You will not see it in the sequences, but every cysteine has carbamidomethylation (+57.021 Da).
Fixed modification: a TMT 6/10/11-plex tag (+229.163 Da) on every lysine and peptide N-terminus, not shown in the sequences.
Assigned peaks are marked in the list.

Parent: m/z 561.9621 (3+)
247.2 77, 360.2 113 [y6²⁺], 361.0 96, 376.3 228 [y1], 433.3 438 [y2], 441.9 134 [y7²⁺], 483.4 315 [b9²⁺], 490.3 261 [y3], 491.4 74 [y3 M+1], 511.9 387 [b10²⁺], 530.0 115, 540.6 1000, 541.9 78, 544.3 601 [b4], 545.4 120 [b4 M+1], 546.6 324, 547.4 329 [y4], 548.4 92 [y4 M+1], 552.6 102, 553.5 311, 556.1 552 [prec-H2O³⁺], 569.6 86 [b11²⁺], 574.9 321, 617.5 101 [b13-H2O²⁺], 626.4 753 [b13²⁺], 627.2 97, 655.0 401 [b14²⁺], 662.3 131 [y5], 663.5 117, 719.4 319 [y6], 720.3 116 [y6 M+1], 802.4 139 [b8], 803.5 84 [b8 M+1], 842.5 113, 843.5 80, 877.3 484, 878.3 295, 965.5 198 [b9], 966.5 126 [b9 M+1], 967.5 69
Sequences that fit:
- GGSISGGGYGS[Formyl]GGGK | probable, 90%
Chemical formula: C65[13C]8H116N18[15N]2O25 | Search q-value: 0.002 | Source protein: Keratin, type II cytoskeletal 2 epidermal (KRT2, P35908) | Location: 581-595

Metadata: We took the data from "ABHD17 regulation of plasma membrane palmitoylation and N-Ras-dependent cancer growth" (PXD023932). The biological material was derived from Homo sapiens. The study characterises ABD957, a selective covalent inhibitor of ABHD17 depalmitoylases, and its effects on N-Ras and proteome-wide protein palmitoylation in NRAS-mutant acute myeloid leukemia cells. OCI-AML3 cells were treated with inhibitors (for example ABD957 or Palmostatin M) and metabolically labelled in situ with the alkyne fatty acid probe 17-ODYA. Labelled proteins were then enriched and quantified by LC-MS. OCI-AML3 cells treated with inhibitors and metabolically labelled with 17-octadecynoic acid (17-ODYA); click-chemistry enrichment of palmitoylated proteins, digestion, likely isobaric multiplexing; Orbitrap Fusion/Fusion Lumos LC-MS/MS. Experimental condition: strain: OCI-AML3; material: cells. Protein cleavage by trypsin. Fragmentation was carried out by CID. Fragments were measured at unit resolution, so match them within 0.5 m/z.